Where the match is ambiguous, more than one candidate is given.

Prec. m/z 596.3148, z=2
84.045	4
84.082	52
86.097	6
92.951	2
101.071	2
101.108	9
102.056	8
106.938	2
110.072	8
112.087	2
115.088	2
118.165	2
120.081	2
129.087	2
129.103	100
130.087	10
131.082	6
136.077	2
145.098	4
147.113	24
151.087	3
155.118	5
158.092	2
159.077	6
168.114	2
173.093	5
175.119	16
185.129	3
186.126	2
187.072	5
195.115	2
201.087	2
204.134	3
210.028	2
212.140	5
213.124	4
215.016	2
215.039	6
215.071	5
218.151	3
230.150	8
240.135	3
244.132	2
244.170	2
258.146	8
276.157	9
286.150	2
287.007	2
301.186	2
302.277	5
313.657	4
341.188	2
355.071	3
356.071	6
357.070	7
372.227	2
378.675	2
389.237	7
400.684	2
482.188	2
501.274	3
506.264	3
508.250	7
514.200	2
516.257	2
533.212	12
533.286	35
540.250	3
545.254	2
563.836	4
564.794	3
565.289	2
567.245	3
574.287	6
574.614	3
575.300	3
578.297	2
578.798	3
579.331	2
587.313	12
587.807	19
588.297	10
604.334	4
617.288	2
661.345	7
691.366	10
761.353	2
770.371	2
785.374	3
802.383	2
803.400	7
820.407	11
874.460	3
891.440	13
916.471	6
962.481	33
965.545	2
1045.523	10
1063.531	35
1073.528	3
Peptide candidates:
#1 KTAAESSQLEK - almost certain, 99%
Theoretical neutral mass: 1190.6143 Da
Matched intensity: 62%
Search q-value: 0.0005
Protein match: Actin (ACT1, D7FQK6)
Taxon: Ectocarpus siliculosus
Measured neutral mass: 1190.615 Da
Peptide ends: one end was not made by the enzyme
Residues whose order the peaks leave open: S7-Q8
Marked peaks: 84.045 = Imm-E-H2O, 84.082 = Imm-K-NH3, 86.097 = Imm-L/I, 101.071 = Imm-Q, 101.108 = a1, 102.056 = Imm-E, 129.103 = y1-H2O, 130.087 = y1-NH3, 147.113 = y1, 212.140 = b2-H2O, 213.124 = b2-NH3, 230.150 = b2, 258.146 = y2-H2O, 276.157 = y2, 301.186 = b3, 372.227 = b4, 389.237 = y3, 501.274 = b5, 587.313 = p-H2O^2+, 587.807 = p-NH3^2+, 588.297 = b6, 604.334 = y5, 691.366 = y6, 785.374 = b8-H2O, 802.383 = y7-H2O, 803.400 = b8, 820.407 = y7, 891.440 = y8, 916.471 = b9, 962.481 = y9, 1045.523 = b10, 1063.531 = y10

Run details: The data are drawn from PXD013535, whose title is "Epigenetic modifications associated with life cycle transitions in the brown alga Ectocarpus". The sample is from Ectocarpus siliculosus. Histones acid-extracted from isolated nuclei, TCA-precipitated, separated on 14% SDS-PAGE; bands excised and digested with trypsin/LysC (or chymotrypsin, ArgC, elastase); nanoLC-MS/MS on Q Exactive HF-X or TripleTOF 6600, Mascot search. Sample details: strain: Ec32; material: histones from isolated nuclei; extract: acid-extracted histones, SDS-PAGE gel band, protease digest. Proteolytic enzyme: trypsin. How were the spectra acquired? On Q Exactive HF-X, using HCD.